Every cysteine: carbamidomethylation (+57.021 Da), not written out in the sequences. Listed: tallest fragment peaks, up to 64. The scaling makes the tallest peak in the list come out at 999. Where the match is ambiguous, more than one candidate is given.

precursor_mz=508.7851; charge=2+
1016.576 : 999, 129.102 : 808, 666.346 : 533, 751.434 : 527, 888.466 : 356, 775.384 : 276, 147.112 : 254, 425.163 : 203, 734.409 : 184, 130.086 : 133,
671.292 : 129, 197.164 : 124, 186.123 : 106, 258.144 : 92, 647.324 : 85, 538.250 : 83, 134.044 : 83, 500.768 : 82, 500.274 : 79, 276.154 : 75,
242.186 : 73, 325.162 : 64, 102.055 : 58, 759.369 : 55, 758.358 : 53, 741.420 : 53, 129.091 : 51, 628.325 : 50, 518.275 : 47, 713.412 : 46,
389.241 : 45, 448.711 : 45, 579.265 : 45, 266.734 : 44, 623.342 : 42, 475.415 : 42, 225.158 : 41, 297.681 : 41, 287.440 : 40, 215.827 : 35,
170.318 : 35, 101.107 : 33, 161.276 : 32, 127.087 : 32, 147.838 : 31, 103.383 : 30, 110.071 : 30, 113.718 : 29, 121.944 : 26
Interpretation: KLQEEIEK
Reliability: very low, 30%
Close rivals: KIQEELEK - very low, 30%; KIQEEIEK - very low, 30%
Precursor neutral mass: 1015.556 Da
Peak annotations, assuming the first:
1016.576 : 999 "unknown", 129.102 : 808 "y1-H2O", 666.346 : 533 "unknown", 751.434 : 527 "unknown", 888.466 : 356 "y7", 775.384 : 276 "y6", 147.112 : 254 "y1", 425.163 : 203 "unknown", 734.409 : 184 "unknown", 130.086 : 133 "y1-NH3",
671.292 : 129 "unknown", 197.164 : 124 "unknown", 186.123 : 106 "unknown", 258.144 : 92 "y2-H2O", 647.324 : 85 "y5", 538.250 : 83 "unknown", 134.044 : 83 "unknown", 500.768 : 82 "unknown", 500.274 : 79 "p-NH3 2+", 276.154 : 75 "y2",
242.186 : 73 "b2", 325.162 : 64 "unknown", 102.055 : 58 "immonium E", 759.369 : 55 "unknown", 758.358 : 53 "y6-NH3", 741.420 : 53 "b6", 129.091 : 51 "unknown", 628.325 : 50 "b5", 518.275 : 47 "y4", 713.412 : 46 "unknown",
389.241 : 45 "y3", 448.711 : 45 "unknown", 579.265 : 45 "unknown", 266.734 : 44 "unknown", 623.342 : 42 "unknown", 475.415 : 42 "unknown", 225.158 : 41 "b2-NH3", 297.681 : 41 "unknown", 287.440 : 40 "unknown", 215.827 : 35 "unknown",
170.318 : 35 "unknown", 101.107 : 33 "a1", 161.276 : 32 "unknown", 127.087 : 32 "unknown", 147.838 : 31 "unknown", 103.383 : 30 "unknown", 110.071 : 30 "unknown", 113.718 : 29 "unknown", 121.944 : 26 "unknown"

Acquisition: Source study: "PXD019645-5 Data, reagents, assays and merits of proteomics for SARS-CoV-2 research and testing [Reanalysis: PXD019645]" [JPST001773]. Enzyme used for proteolysis: trypsin. Recorded on Orbitrap Fusion Lumos.